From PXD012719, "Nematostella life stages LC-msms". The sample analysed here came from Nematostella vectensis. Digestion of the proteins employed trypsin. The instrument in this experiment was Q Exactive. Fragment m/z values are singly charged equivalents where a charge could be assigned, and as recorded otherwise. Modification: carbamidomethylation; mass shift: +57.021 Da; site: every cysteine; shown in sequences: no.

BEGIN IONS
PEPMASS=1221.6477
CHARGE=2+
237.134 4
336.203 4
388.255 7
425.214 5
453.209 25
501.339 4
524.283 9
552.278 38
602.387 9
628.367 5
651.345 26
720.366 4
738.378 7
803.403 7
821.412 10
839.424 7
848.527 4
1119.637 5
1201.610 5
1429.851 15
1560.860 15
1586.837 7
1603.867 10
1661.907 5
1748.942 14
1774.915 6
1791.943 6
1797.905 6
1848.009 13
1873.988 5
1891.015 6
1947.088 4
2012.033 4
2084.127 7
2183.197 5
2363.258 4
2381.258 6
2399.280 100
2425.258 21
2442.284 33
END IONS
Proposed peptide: SEVHVVSTPTK(+43.01)DAAEFVTIQLK
Conf.: low, 40%
Also possible: -
Peak identities: {"y3": 388.255, "y4": 501.339, "y5": 602.387, "y7": 848.527, "y10": 1119.637, "y14": 1603.867, "y16": 1791.943, "y17": 1891.015, "b4": 453.209, "b5": 552.278, "b6": 651.345, "b7": 738.378, "b8": 839.424, "y14-NH3": 1586.837, "y16-NH3": 1774.915, "y17-NH3": 1873.988, "b7-H2O": 720.366, "b8-H2O": 821.412, "a4": 425.214, "a5": 524.283, "prec": 2442.284, "int VHV": 336.203}